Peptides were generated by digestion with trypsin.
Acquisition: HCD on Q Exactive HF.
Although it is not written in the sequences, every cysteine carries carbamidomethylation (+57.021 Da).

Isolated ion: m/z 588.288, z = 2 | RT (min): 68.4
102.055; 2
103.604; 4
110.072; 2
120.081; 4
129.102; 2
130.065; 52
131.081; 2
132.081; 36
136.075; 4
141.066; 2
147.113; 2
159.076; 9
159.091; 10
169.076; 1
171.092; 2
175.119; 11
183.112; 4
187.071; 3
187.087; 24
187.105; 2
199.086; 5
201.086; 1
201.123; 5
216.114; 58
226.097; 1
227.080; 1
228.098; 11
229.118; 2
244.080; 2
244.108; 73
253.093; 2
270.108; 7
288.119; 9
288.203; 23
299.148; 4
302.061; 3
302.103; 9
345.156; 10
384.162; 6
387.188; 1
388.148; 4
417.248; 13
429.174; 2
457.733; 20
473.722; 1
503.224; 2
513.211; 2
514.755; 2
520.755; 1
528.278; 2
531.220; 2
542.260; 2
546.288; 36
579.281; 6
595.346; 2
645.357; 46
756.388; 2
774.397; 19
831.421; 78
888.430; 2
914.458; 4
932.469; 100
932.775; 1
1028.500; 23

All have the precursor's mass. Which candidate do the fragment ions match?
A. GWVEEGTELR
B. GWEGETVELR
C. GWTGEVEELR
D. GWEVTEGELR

C. b and y ions matched to peaks: 5 for A, 5 for B, 11 for C and 5 for D.

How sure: very high
Ion assignments:
  932.47 y8
  831.42 y7
  244.11 b2
  216.11 a2
  645.36 y5
  546.29 y4
  288.20 y2
  457.73 y8-H2O++
  774.40 y6
  417.25 y3
  175.12 y1
  159.09 imm(W)
  345.16 b3
  288.12 internal TGE
  159.08 internal TG
  270.11 internal TGE-H2O
  579.28 precursor-H2O++
  384.16 b4-H2O
  201.12 internal EV-CO
  914.46 y8-H2O
  187.07 internal GE
  513.21 b5-H2O
  756.39 y6-H2O
  102.06 imm(E)
  528.28 y4-H2O
  531.22 b5
  229.12 internal EV
  131.08 internal TG-CO
  141.07 internal TG-H2O
  503.22 a5
  387.19 internal TGEV
  226.10 b2-H2O